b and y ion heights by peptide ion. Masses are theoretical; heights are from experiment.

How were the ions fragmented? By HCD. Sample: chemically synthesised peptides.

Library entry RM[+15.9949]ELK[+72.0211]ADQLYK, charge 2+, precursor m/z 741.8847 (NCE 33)
147.113	621	y1
310.176	999	y2
369.195	34	y6++
373.697	222	b5++
409.215	133	b6++
423.260	206	y3
433.186	57	b3
466.729	160	b7++
530.758	143	b8++
546.270	128	b4
551.319	292	y4
587.300	119	b9++
666.346	58	y5
737.383	72	y6
746.387	317	b5
817.424	234	b6
932.451	521	b7
937.499	39	y7
1050.583	39	y8
1060.509	617	b8
1173.593	523	b9
1336.657	168	b10

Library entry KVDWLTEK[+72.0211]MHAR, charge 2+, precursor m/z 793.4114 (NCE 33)
175.119	369	y1
228.171	42	b2
246.156	102	y2
343.198	220	b3
383.215	131	y3
514.255	141	y4
529.277	89	y8++
529.277	89	b4
602.308	24	b9++
622.316	24	y9++
642.361	65	b5
670.837	31	b10++
679.830	91	y10++
714.372	212	y5
743.409	29	b6
843.414	250	y6
944.462	999	y7
1057.546	658	y8
1243.625	512	y9
1340.667	34	b10
1358.652	756	y10
1411.704	24	b11
1457.721	233	y11

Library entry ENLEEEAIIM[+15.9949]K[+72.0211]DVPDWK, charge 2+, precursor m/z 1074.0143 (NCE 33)
147.113	72	y1
244.093	283	b2
333.192	435	y2
357.177	95	b3
486.219	63	b4
545.272	999	y4
644.340	133	y5
759.367	69	y6
815.342	80	b7
959.483	107	y7
1106.519	82	y8
1219.603	105	y9
1332.687	64	y10

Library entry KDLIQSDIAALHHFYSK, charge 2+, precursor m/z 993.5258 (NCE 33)
147.113	144	y1
234.145	75	y2
244.129	734	b2
357.213	999	b3
815.423	49	y14++
984.536	158	b9
1055.573	294	b10
1168.657	41	b11

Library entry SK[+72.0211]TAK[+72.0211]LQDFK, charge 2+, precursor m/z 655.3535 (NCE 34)
147.113	153	y1
288.155	511	b2
294.181	302	y2
389.203	280	b3
409.208	204	y3
460.240	21	b4
537.267	226	y4
582.301	17	b9++
650.351	341	y5
660.356	26	b5
773.440	11	b6
850.467	302	y6
921.504	434	y7
1022.552	999	y8

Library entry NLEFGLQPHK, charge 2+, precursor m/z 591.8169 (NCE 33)
147.113	139	y1
228.134	637	b2
284.172	127	y2
340.198	68	y6++
357.177	439	b3
381.224	999	y3
413.732	45	y7++
478.253	16	y8++
509.283	79	y4
534.795	24	y9++
561.267	27	b5
622.367	53	y5
674.351	29	b6
679.389	466	y6
826.457	657	y7
955.500	660	y8

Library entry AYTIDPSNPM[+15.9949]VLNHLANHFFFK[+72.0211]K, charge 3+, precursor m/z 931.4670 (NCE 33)
147.113	429	y1
235.108	999	b2
336.155	648	b3
347.229	490	y2
494.297	459	y3
1474.759	354	y11

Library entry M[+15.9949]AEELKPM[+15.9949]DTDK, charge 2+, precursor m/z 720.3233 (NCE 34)
147.113	594	y1
219.080	699	b2
348.122	349	b3
477.165	534	b4
722.303	999	y6
850.398	386	y7

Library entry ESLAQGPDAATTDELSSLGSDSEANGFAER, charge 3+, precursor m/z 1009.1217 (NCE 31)
175.119	238	y1
217.082	65	b2
304.162	155	y2
330.166	218	b3
347.169	78	y6++
375.199	313	y3
401.203	181	b4
522.267	174	y4
529.262	223	b5
548.239	102	y10++
579.289	270	y5
586.283	244	b6
620.265	47	y12++
676.807	73	y13++
683.336	61	b7
693.331	333	y6
720.323	74	y14++
764.369	303	y7
869.400	133	b9
893.411	141	y8
940.437	105	b10
980.443	265	y9
992.940	21	y19++
1095.470	73	y10
1182.502	230	y11
1239.524	999	y12
1257.559	73	b13
1352.608	13	y13
1386.602	156	b14
1439.640	98	y14
1499.686	18	b15
1526.672	29	y15
1673.750	13	b17
1768.798	26	y17

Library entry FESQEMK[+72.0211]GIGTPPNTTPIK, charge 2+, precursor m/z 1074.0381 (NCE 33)
147.113	282	y1
277.118	184	b2
357.250	194	y3
770.441	101	y7
867.493	999	y8
968.541	104	y9
1025.563	395	y10
1138.647	101	y11
1195.668	363	y12
1395.784	151	y13
1655.867	112	y15

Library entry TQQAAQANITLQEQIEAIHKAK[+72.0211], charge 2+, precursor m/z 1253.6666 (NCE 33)
110.071	50	immonium H
230.114	577	b2
290.171	100	y2
358.172	438	b3
418.266	415	y3
429.209	449	b4
500.246	298	b5
555.325	999	y4
628.305	158	b6
668.409	260	y5
699.342	201	b7
739.446	380	y6
813.385	95	b8
868.489	411	y7
926.469	203	b9
981.573	159	y8
1109.631	133	y9
1238.674	314	y10
1366.733	378	y11
1479.817	344	y12
1580.864	788	y13
1693.948	161	y14
1807.991	241	y15
1879.028	211	y16

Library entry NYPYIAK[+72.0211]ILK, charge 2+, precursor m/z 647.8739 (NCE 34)
147.113	999	y1
260.197	571	y2
373.281	182	y3
573.397	793	y4
590.852	439	y9++
722.351	254	b6
922.467	391	b7
1035.551	212	b8
1180.698	174	y9

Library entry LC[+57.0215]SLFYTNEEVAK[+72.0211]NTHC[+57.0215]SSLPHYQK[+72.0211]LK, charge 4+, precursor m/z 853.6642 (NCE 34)
147.113	243	y1
260.197	63	y2
329.187	101	y7+++
460.313	190	y3
493.277	197	y7++
588.372	268	y4
751.435	312	y5
784.370	86	b6
888.494	195	y6
985.547	999	y7
1051.487	63	b25+++
1098.631	102	y8
1185.663	83	y9
1272.695	170	y10

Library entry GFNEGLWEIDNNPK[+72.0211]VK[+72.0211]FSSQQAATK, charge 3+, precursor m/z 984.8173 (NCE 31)
147.113	572	y1
205.097	30	b2
248.160	374	y2
319.140	116	b3
319.198	187	y3
390.235	232	y4
448.183	127	b4
484.246	210	y9++
646.352	87	y6
733.384	187	y7
782.422	419	y13++
804.367	220	b7
820.416	999	y8
839.444	24	y14++
933.410	30	b8
967.484	748	y9
1167.600	548	y10
1266.669	354	y11
1389.607	246	b12
1563.838	24	y13
1791.924	30	y15